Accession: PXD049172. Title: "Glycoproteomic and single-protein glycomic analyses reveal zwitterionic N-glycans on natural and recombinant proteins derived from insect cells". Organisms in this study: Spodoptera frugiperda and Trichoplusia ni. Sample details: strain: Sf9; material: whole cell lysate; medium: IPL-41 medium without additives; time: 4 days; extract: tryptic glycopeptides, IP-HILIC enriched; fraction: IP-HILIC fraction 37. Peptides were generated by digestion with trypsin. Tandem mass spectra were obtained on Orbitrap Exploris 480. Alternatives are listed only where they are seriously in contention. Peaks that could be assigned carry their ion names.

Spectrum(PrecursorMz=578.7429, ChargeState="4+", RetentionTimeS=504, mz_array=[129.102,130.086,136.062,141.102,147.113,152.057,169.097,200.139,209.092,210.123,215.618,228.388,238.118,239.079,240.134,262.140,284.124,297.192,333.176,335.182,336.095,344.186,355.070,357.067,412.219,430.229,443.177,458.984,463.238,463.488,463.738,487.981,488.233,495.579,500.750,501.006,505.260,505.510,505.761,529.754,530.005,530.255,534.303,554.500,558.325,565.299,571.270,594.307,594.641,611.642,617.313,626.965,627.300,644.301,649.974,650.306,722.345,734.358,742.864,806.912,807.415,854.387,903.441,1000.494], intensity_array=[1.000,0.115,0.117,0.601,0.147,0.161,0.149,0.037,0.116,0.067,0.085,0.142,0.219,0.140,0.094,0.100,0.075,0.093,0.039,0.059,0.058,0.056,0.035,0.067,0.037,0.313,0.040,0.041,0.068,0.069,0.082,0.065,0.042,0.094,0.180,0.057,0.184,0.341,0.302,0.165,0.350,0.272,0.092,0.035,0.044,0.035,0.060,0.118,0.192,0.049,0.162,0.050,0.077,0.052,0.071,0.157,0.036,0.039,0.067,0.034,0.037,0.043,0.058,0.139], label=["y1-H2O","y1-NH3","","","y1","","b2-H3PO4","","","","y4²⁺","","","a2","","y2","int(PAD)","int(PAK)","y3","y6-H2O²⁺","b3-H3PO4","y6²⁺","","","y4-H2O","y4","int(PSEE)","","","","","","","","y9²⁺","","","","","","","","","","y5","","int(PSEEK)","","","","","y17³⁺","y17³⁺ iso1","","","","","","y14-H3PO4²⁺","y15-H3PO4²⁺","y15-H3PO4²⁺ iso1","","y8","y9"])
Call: S(+79.97)VS(+79.97)PAKS(+79.97)TGEKPSEEKPADK, 0.70 / S(+79.97)VS(+79.97)PAKST(+79.97)GEKPSEEKPADK, 0.25